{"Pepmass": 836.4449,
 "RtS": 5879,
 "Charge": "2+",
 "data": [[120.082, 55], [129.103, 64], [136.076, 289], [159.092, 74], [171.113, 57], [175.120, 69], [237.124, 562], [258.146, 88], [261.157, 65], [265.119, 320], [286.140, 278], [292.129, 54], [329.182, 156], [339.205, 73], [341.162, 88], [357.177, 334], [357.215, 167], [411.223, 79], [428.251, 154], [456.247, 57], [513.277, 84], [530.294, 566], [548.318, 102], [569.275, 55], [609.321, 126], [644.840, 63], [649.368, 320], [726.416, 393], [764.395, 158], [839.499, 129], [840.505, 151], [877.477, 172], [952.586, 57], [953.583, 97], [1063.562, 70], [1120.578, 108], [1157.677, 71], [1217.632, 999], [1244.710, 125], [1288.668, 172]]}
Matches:
#1 VNGIAPGWIDTPLYR (high, 99%)
Molecular formula: C78H118N20O21; Matched intensity: 41%; Bond coverage: 9 of 14; Observed mass: 1670.875 Da; Order not shown by the fragments: V1-I4, P12-Y14
Peaks accounted for: 136.076 = Y immonium; 159.092 = W immonium; 175.120 = y_1; 339.205 = internal GIAP; 341.162 = internal PGW; 548.318 = y_4; 569.275 = internal PGWID; 609.321 = y_10++; 644.840 = y_11++; 649.368 = y_5; 764.395 = y_6; 877.477 = y_7; 1063.562 = y_8; 1120.578 = y_9; 1217.632 = y_10; 1288.668 = y_11

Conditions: Species of origin: Paracoccus denitrificans PD1222. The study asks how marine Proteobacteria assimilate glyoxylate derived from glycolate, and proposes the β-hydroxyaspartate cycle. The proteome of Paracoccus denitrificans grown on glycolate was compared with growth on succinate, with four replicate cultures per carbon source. The sample: strain: PD1222; material: cells; time: mid-exponential phase; extract: SDS lysate, tryptic peptides (SP3). Digestion protease: trypsin. Instrument: Q Exactive.